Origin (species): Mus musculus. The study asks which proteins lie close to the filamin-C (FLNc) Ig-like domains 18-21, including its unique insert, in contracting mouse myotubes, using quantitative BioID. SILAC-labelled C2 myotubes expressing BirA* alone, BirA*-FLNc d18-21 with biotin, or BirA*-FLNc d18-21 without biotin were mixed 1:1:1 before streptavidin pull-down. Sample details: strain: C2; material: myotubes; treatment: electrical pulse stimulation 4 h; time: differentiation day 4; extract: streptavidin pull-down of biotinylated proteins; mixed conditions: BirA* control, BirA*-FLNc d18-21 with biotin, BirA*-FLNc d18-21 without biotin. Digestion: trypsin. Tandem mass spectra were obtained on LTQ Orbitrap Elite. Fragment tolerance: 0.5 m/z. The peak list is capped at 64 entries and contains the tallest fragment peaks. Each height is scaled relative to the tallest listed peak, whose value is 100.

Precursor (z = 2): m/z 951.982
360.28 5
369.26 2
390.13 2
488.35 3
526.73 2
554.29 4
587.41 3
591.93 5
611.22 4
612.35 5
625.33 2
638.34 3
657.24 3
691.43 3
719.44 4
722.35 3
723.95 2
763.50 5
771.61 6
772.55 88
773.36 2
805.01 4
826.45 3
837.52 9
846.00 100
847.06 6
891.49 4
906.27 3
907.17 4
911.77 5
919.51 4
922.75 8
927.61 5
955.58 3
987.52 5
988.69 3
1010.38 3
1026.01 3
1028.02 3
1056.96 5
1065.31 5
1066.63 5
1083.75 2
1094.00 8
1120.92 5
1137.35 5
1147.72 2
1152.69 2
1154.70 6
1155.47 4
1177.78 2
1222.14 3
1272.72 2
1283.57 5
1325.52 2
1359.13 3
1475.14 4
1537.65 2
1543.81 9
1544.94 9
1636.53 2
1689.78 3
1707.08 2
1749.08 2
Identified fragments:
369.26	y3 +TIK[Label:13C(6)15N(2)]
955.58	y8
1083.75	y9 +Q
1154.70	y10 +A
1283.57	y11 +E
723.95	y12++ +Y
1543.81	y13 +P
772.55	y13++
846.00	y14++ +F
360.28	b3 +VIF
1177.78	b10
1749.08	b15
1066.63	y9-NH3
1544.94	y13 isotope
Rank 1: VIFPYEAQNDDELTIK[Label:13C(6)15N(2)], 0.99
Mods: a heavy SILAC label on K16; Chemical formula: C80[13C]6H131N17[15N]2O29; Matched intensity: 56%; Source protein: SH3 domain-containing kinase-binding protein 1 (Sh3kbp1, Q8R550); Location: 318-333; Organism: Mus musculus; Observed mass: 1901.949 Da; Order not shown by the fragments: V1-I2, N9-D10, D11-L13, T14-I15